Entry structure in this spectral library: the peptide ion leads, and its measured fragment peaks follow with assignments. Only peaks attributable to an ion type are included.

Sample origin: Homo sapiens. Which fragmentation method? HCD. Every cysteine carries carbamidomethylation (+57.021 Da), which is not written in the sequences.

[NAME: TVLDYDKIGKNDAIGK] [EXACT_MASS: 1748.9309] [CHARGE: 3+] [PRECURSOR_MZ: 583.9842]
#m/z | Abundance | assignment
129.102 | 262 | y1-H2O+
130.087 | 31 | y1-NH3+
136.076 | 194 | imm Y
147.113 | 56 | y1+
173.128 | 999 | a2+
183.113 | 23 | b2-H2O+
186.124 | 40 | y2-H2O+
201.123 | 315 | b2+
204.134 | 195 | y2+
229.118 | 67 | int. LD
244.129 | 72 | int. DK
251.103 | 43 | int. DY-CO
279.097 | 37 | int. DY
301.113 | 29 | int. NDA
317.218 | 53 | y3+
388.255 | 54 | y4+
394.122 | 30 | int. DYD
507.208 | 44 | int. LDYD
522.313 | 52 | y10++
579.826 | 32 | y11++
599.314 | 45 | y6-H2O+
617.325 | 29 | y6+
661.358 | 100 | y12++
718.871 | 132 | y13++
775.415 | 168 | y14++
784.435 | 21 | y8-H2O+
802.441 | 213 | y8+
915.525 | 119 | y9+
1043.623 | 51 | y10+
P(correct): 99%